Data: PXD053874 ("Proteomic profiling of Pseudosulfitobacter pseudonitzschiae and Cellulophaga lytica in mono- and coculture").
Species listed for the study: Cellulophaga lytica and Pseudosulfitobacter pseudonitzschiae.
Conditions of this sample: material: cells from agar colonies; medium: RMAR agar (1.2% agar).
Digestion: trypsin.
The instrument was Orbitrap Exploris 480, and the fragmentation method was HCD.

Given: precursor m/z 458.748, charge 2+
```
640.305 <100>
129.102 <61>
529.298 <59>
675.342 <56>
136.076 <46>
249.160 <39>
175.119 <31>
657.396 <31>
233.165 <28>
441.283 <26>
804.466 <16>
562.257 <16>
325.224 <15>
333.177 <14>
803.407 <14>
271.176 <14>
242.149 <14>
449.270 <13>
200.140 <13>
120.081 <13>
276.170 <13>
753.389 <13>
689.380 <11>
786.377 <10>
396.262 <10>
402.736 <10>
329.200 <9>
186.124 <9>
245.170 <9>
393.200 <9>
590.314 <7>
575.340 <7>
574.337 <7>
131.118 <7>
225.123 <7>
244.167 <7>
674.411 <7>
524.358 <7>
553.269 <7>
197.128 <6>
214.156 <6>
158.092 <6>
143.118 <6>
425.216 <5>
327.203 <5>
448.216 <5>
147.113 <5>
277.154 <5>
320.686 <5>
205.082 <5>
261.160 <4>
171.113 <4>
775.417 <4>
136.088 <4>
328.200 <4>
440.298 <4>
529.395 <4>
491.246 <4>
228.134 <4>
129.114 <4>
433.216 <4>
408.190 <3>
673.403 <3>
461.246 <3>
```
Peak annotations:
  175.119 y1
  448.216 y4
  562.257 y5
  675.342 y6
  803.407 y7
  242.149 b2
  158.092 y1-NH3
  786.377 y7-NH3
  393.200 y7-H2O++
  225.123 b2-NH3
  214.156 a2
  129.114 immonium R
Top hit: IQLNEGSR
Est. probability: 99%
Formula: C37H65N13O14; Monoisotopic mass: 915.4774 Da; Bonds covered: 5 of 7; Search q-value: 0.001; Protein match: Chemotaxis methyl-accepting receptor HlyB-like 4HB MCP domain-containing protein (Celly_0932, F0RDL5); Residues: 150-157; Neutral mass: 915.481 Da; Order not shown by the fragments: E5-S7
Probably mixed in: IFKPVKAD/2 at m/z 459.28, with y2 205.082, b2 261.160, y3 333.177, y5 529.298, y6 657.396, y7 804.466